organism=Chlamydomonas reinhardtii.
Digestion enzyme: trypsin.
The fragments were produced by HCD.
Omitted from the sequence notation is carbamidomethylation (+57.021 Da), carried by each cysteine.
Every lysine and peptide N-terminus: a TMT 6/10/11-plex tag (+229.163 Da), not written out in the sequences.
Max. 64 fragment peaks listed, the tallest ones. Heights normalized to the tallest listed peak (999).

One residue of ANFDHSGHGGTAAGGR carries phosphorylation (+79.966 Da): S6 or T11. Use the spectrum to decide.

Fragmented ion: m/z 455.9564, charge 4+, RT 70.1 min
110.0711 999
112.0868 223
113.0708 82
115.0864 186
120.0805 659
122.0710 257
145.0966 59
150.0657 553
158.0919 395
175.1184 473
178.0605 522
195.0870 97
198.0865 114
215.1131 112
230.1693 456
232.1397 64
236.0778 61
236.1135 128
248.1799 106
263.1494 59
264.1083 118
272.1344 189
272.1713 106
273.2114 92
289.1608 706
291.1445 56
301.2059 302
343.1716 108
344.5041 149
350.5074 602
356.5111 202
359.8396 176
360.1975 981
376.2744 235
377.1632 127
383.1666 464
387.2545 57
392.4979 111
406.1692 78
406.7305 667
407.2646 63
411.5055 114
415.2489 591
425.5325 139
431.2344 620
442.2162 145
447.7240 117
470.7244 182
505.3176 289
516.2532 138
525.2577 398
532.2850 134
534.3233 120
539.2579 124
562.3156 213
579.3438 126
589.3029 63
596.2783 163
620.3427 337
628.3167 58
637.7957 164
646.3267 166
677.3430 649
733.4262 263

The site of modification is S6; the peptide is ANFDHS(+79.97)GHGGTAAGGR. The fragment evidence, b9+++ at 411.5055, y6 at 532.2850 and y8 at 646.3267, agrees with S6 but not with T11.

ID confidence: 99%
Matched peaks: 110.0711 imm H | 112.0868 imm R-NH3 | 120.0805 imm F | 158.0919 y1-NH3 | 175.1184 y1 | 195.0870 GH internal | 215.1131 y2-NH3 | 230.1693 whole tag | 232.1397 y2 | 272.1344 y3-NH3 | 273.2114 a1 | 289.1608 y3 | 301.2059 b1 | 343.1716 y4-NH3 | 360.1975 y4 | 387.2545 a2 | 392.4979 b8+++ | 411.5055 b9+++ | 415.2489 b2 | 431.2344 y5 | 442.2162 b6-H3PO4++ | 470.7244 b7-H3PO4++ | 532.2850 y6 | 534.3233 a3 | 539.2579 b8-H3PO4++ | 562.3156 b3 | 589.3029 y7 | 596.2783 b10-H3PO4++ | 628.3167 y8-H2O | 646.3267 y8 | 677.3430 b4